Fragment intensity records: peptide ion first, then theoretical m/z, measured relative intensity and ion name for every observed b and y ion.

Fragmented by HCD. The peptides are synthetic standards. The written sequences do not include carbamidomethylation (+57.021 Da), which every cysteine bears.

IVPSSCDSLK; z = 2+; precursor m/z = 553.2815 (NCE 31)
147.113  4 (y1)
213.160  12 (b2)
347.229  4 (y3)
447.205  100 (y8^2)
462.256  1 (y4)
496.740  1 (y9^2)
622.286  2 (y5)
709.319  13 (y6)
796.351  25 (y7)
893.403  56 (y8)

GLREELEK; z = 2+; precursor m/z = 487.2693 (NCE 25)
147.113  54 (y1)
171.113  2 (b2)
276.155  14 (y2)
327.214  3 (b3)
349.695  3 (b6^2)
389.239  15 (y3)
414.217  3 (b7^2)
456.257  6 (b4)
518.282  4 (y4)
585.299  30 (b5)
647.325  4 (y5)
698.383  44 (b6)
803.426  2 (y6)
827.426  100 (b7)

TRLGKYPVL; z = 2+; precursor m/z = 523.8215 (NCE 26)
132.102  1 (y1)
231.170  2 (y2)
258.156  3 (b2)
328.223  28 (y3)
360.214  3 (b6^2)
371.240  1 (b3)
395.247  2 (y7^2)
408.740  24 (b7^2)
428.262  2 (b4)
458.274  100 (b8^2)
556.357  14 (b5)
719.420  39 (b6)
789.487  2 (y7)

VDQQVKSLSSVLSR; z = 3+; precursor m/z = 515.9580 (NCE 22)
175.119  3 (y1)
188.121  1 (y3^2)
215.103  30 (b2)
237.655  5 (y4^2)
262.151  19 (y2)
281.171  10 (y5^2)
324.687  18 (y6^2)
343.161  10 (b3)
349.695  4 (b6^2)
375.235  77 (y3)
381.229  1 (y7^2)
393.211  8 (b7^2)
424.745  3 (y8^2)
449.753  9 (b8^2)
471.220  15 (b4)
474.303  32 (y4)
488.793  22 (y9^2)
493.269  13 (b9^2)
536.785  5 (b10^2)
538.327  23 (y10^2)
561.336  56 (y5)
570.288  26 (b5)
586.320  6 (b11^2)
602.356  32 (y11^2)
642.862  3 (b12^2)
648.367  94 (y6)
666.386  74 (y12^2)
698.383  4 (b6)
723.899  100 (y13^2)
761.452  4 (y7)
785.415  20 (b7)
848.484  8 (y8)
898.499  13 (b8)
985.531  6 (b9)
1072.563  6 (b10)

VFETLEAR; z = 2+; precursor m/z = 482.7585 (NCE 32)
175.119  9 (y1)
246.156  23 (y2)
247.144  21 (b2)
375.199  9 (y3)
376.187  2 (b3)
488.283  12 (y4)
589.330  50 (y5)
718.373  100 (y6)
865.441  32 (y7)